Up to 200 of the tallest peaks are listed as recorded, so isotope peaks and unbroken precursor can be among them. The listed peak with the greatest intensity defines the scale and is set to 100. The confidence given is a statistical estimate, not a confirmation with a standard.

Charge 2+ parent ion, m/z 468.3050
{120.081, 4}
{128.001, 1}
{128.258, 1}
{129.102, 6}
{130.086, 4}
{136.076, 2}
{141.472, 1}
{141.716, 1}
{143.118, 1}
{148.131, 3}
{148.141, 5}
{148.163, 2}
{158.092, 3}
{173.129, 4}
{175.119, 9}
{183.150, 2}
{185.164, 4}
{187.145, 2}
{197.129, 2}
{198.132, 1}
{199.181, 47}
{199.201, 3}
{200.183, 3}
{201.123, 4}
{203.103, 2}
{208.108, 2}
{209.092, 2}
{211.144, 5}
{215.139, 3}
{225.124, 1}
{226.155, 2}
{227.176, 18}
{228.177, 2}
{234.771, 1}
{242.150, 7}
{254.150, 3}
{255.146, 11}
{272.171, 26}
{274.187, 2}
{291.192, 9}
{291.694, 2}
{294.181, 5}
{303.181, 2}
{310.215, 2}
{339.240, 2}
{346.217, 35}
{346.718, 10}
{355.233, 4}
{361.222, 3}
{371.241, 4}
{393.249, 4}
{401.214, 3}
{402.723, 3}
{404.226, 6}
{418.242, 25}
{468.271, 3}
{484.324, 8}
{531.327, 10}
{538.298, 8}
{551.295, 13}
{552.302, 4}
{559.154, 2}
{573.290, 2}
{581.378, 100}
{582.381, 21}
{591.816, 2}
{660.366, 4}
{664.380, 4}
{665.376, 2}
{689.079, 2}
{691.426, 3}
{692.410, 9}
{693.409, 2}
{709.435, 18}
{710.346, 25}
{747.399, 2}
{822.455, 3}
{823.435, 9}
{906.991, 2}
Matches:
1. LLQPLVPR (prob. 99%)
Mods: none; Molecular formula: C44H78N12O10; Calculated monoisotopic mass: 934.5964 Da; Precursor mass error: -1.0 ppm; Intensity explained: 54%; Cleavages seen: 6 of 7; Neutral mass: 934.595 Da
Peak annotations:
- 175.119: y1
- 272.171: y2
- 371.241: y3
- 484.324: y4
- 581.378: y5
- 291.192: y5(2+)
- 709.435: y6
- 227.176: b2
- 355.233: b3
- 158.092: y1-NH3
- 255.146: y2-NH3
- 692.410: y6-NH3
- 199.181: a2
- 183.150: internal-PL-CO
- 197.129: internal-VP
- 211.144: internal-PL
- 242.150: internal-LQ
- 310.215: internal-PLV
- 200.183: a2 13C
- 228.177: b2 13C
- 291.694: y5(2+) 13C
- 582.381: y5 13C
- 693.409: y6-NH3 13C
Likely co-fragmented peptide: TTVKDLSELGSVR [z=3] - b2 203.103, y2 274.187, y3 361.222, y4 418.242, y5 531.327, y6 660.366, y7 747.399

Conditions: The sample under study is from Homo sapiens. Protein digestion was performed with trypsin. Instrument: Orbitrap Fusion; fragmentation: HCD.